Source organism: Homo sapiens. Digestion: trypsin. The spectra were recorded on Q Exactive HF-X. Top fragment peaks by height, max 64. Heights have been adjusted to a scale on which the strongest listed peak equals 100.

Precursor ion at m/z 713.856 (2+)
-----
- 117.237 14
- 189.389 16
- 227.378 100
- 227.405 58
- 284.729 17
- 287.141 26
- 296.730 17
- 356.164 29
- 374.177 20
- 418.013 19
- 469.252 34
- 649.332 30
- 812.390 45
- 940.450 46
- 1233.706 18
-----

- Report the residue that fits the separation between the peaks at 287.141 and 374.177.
  The interval measures 87.036 and matches serine (S), residue mass 87.032.

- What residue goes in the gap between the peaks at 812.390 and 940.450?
  They sit 128.060 apart, and that matches glutamine (Q) (residue mass 128.059).

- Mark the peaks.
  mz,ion
287.141,b2
356.164,b3-H2O
374.177,b3
469.252,b4-H2O
649.332,y5
812.390,y6
940.450,y7

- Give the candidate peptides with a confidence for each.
  [+42.0106]-MLSLQYPDVYR (confident)

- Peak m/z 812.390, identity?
  The peak at m/z 812.390 belongs to y6, i.e. the last 6 residues (YPDVYR), charge 1+.